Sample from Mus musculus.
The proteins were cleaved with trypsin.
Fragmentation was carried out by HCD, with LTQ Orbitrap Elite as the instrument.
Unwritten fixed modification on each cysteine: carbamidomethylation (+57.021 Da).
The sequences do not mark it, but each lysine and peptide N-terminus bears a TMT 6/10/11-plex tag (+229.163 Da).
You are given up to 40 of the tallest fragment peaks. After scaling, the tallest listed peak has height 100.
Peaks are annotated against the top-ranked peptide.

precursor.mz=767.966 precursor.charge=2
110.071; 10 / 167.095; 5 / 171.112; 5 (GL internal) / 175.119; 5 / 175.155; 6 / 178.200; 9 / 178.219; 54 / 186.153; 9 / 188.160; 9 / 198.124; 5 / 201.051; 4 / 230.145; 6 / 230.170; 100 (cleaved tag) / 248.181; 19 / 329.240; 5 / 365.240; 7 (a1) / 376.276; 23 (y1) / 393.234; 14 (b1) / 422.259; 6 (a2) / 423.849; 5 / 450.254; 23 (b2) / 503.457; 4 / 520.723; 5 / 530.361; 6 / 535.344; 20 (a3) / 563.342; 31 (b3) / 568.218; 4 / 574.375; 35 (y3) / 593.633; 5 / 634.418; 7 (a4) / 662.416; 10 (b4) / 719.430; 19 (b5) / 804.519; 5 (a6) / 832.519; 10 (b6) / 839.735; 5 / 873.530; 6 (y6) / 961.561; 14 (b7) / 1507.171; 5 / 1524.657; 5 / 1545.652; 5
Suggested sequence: YGLVGLEPTK
Confidence in the match: 99%
Matched intensity: 63%; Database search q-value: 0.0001; Species: Mus musculus; Observed mass: 1533.917 Da